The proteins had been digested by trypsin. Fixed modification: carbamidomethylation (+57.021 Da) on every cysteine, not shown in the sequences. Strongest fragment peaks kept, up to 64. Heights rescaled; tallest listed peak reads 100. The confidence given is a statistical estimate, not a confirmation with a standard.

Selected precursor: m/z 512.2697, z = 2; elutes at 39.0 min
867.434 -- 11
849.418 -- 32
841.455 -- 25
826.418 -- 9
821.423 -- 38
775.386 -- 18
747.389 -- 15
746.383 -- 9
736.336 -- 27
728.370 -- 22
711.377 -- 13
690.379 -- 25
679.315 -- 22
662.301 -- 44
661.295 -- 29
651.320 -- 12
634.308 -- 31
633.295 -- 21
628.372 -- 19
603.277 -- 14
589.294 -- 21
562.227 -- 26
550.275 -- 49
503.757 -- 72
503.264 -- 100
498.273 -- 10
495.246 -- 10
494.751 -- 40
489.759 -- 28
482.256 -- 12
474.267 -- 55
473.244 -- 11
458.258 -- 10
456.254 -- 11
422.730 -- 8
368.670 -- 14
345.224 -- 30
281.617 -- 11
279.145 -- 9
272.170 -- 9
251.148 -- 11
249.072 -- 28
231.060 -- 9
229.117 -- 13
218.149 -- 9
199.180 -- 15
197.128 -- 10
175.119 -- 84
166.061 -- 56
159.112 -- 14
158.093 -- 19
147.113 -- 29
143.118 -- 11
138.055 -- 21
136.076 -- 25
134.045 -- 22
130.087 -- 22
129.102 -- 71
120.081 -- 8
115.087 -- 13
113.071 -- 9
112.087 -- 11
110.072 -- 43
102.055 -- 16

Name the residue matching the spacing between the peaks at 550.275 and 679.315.
Subtraction gives 129.040, which matches the residue mass of glutamate (E) (129.043).

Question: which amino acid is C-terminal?
Arginine, R.

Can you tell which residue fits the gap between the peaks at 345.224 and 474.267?
It works out to 129.043, which fits glutamate (E) (residue mass 129.043).

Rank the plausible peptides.
[+27.9949]-HLRDEGLR
ID confidence: very likely, 90%

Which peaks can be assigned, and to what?
503.264 prec-H2O++, 175.119 y1+, 503.757 prec-NH3++, 166.061 b1+, 474.267 y4+, 550.275 b4+, 110.072 Imm-H, 821.423 a7+, 849.418 b7+, 345.224 y3+, 736.336 b6+, 841.455 y7-NH3+, 679.315 b5+, 728.370 y6-NH3+, 589.294 y5+, 158.093 y1-NH3+, 102.055 Imm-E, 368.670 b6++, 651.320 a5+, 112.087 Imm-R-NH3, 456.254 y4-H2O+, 251.148 a2+, 279.145 b2+

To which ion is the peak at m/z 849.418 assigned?
The peak at m/z 849.418 is assigned to b7+, which represents the first 7 residues (HLRDEGL), charge 1+.

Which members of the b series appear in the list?
b1, b2, b4, b5, b6 and b7.